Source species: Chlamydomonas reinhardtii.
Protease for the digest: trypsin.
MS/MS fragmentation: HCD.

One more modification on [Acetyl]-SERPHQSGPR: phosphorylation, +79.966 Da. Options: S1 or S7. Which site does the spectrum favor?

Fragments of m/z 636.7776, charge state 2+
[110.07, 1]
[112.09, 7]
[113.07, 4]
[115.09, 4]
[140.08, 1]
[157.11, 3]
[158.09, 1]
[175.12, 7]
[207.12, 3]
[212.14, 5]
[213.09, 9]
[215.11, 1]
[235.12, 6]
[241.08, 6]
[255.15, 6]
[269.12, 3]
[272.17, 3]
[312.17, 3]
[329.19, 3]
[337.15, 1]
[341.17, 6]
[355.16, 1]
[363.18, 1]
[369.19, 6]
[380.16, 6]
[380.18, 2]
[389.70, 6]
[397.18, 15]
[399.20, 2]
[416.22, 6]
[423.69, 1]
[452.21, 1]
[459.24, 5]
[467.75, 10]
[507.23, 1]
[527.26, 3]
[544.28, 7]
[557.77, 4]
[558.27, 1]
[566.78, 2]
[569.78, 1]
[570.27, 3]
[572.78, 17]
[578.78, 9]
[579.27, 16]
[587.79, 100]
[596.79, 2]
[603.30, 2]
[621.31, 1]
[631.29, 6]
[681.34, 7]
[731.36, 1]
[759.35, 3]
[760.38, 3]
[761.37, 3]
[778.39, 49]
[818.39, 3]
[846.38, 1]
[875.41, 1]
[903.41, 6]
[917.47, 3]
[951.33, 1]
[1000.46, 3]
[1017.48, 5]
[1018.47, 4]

Compatible with y8++ at 467.75, y6 at 681.34 and y7 at 778.39: S1. Not compatible: S7. The position is S1, as in [Acetyl]-S[Phospho]ERPHQSGPR.

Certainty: very high
Fragment annotation:
mz,ion
587.79,precursor-H3PO4++
778.39,y7
397.18,b3-H3PO4
467.75,y8++
681.34,y6
112.09,imm. R-NH3
175.12,y1
544.28,y5
631.29,b5-H3PO4
255.15,y2-NH3
241.08,b2-H3PO4
235.12,int. PH
416.22,y4
389.70,y7++
903.41,b8-H3PO4
341.17,y6++
459.24,y8-NH3++
759.35,b6-H3PO4
272.17,y2
761.37,y7-NH3
312.17,y3-NH3
207.12,int. PH-CO
157.11,y1-H2O
1000.46,b9-H3PO4
329.19,y3
527.26,y5-NH3
760.38,y7-H2O
917.47,y8-NH3
380.18,b6-H3PO4++
399.20,y4-NH3
363.18,int. PHQ
158.09,y1-NH3
846.38,b7-H3PO4
452.21,b8-H3PO4++
507.23,int. PHQSG
423.69,b7-H3PO4++
110.07,imm. H